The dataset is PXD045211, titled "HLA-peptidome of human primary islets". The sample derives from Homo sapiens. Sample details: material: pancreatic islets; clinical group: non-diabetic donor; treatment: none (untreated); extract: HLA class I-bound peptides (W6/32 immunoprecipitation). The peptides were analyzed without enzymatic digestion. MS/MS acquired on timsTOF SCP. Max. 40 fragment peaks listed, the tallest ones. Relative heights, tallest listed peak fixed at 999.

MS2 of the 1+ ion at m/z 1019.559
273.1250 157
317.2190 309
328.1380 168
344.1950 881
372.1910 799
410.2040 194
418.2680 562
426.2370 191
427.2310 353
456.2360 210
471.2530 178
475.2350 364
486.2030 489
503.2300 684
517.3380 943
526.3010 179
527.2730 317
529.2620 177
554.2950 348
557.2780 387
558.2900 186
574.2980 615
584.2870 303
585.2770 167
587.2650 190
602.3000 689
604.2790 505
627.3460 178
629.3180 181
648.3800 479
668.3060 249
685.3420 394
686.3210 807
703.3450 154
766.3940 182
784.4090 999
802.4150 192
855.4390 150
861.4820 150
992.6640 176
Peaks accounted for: {"y3 +VAK": 317.2190, "y4 +T": 418.2680, "y5 +V": 517.3380, "y6 +M": 648.3800, "y8 +NV": 861.4820, "b3 +GTN": 273.1250, "b4 +V": 372.1910, "b5 +M": 503.2300, "b6 +V": 602.3000, "b7 +T": 703.3450, "b8 +V": 802.4150, "b5-NH3": 486.2030, "b6-H2O": 584.2870, "b6-NH3": 585.2770, "b7-H2O": 685.3420, "b7-NH3": 686.3210, "b8-H2O": 784.4090, "b9-H2O": 855.4390, "a4": 344.1950, "a5": 475.2350, "a6": 574.2980}
Sequences that fit:
1. GTNVMVTVAK (99%)
Chemical formula: C43H78N12O14S
Calculated monoisotopic mass: 1018.5481 Da
Matched intensity: 69%
Bonds covered: 7 of 9
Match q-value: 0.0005
From protein: Signal peptide peptidase (HM13, Q8TCT9)
Location: 225-234
Species: Homo sapiens